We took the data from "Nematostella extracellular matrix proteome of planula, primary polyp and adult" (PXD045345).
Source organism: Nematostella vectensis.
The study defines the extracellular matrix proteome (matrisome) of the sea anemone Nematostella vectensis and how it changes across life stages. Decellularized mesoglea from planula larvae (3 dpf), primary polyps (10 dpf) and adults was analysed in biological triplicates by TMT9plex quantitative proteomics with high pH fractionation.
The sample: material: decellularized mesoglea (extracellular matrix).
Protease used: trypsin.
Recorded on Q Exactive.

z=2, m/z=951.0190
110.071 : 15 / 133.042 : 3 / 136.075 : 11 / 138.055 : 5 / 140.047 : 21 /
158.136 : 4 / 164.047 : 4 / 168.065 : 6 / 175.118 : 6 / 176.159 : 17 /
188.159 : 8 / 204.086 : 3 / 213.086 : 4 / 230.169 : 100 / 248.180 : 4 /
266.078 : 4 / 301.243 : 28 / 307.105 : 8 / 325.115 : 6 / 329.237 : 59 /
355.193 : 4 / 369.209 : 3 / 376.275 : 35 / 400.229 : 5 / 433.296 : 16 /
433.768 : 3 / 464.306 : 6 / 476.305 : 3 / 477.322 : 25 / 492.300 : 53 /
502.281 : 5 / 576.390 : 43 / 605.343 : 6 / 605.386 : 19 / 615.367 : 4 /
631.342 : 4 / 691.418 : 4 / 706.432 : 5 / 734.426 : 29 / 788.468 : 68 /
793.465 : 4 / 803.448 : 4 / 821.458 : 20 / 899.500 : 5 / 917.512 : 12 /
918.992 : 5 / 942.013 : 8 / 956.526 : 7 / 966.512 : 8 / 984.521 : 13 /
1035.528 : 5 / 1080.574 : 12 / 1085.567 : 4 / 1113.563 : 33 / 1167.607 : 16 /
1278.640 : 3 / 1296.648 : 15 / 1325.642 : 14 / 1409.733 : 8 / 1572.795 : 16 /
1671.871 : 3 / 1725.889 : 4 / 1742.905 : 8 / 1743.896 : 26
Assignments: 376.275 is y1 +K[+229.1629], 477.322 is y2 +T, 576.390 is y3 +V, 691.418 is y4 +D, 788.468 is y5 +P, 917.512 is y6 +E, 1080.574 is y7 +Y, 1167.607 is y8 +S, 1296.648 is y9 +E, 1409.733 is y10 +I, 1572.795 is y11 +Y, 329.237 is b1 +[+229.1629]-V, 492.300 is b2 +Y, 605.386 is b3 +I, 734.426 is b4 +E, 821.458 is b5 +S, 984.521 is b6 +Y, 1113.563 is b7 +E, 1325.642 is b9 +PD, 899.500 is y6-H2O, 1278.640 is y9-H2O, 803.448 is b5-H2O, 966.512 is b6-H2O, 301.243 is a1, 464.306 is a2, 706.432 is a4, 793.465 is a5, 956.526 is a6, 1085.567 is a7, 942.013 is p-H2O++, 213.086 is internal PD, 136.075 is immonium Y, 230.169 is intact tag
Best match: [+229.1629]-VYIESYEPDVTK[+229.1629] (99%)
Formula: C82[13C]8H139N15[15N]2O27 | Theoretical neutral mass: 1900.0235 Da | Precursor error: -0.0 ppm | Bonds covered: 11 of 11 | Species: Nematostella vectensis | Neutral mass: 1900.023 Da | Order not shown by the fragments: none